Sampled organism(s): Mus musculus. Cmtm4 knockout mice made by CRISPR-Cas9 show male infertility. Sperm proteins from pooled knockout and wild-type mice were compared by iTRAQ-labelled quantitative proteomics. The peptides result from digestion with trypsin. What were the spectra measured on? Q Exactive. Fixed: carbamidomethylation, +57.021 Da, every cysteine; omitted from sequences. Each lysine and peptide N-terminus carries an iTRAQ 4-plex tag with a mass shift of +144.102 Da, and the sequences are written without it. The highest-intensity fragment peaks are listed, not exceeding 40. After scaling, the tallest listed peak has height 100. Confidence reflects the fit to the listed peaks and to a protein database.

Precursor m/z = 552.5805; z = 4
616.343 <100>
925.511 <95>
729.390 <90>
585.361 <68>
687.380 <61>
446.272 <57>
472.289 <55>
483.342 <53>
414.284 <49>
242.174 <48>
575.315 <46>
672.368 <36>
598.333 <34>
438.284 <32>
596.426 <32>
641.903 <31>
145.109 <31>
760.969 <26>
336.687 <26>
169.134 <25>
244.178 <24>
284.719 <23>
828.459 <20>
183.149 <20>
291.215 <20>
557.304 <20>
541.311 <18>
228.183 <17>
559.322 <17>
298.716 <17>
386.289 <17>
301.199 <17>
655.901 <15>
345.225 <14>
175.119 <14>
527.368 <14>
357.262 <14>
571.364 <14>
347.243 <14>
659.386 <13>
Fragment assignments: 616.343 is b5, 925.511 is y9, 729.390 is y7, 585.361 is b9^2+, 687.380 is b6, 446.272 is y4, 472.289 is b3, 483.342 is internal PIK, 575.315 is y5, 672.368 is y6, 598.333 is b5-H2O, 596.426 is internal PIKI, 641.903 is b10^2+, 145.109 is cleaved tag, 760.969 is y13^2+, 336.687 is y6^2+, 244.178 is b1, 828.459 is y8, 557.304 is y5-H2O, 541.311 is b4-H2O, 559.322 is b4, 386.289 is internal IK, 655.901 is y11^2+, 345.225 is y3, 175.119 is y1, 357.262 is b2, 659.386 is a6
Likeliest peptide: VLDSGAPIKIPVGPETLGR
How sure: secure, 99%
Cleavages seen: 16 of 18
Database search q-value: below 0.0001
Protein: ATP synthase F(1) complex catalytic subunit beta, mitochondrial (Atp5f1b, P56480)
Location: 125-143
Taxon: Mus musculus
Precursor neutral mass: 2206.293 Da
Residues whose order the peaks leave open: P7-I8, L17-G18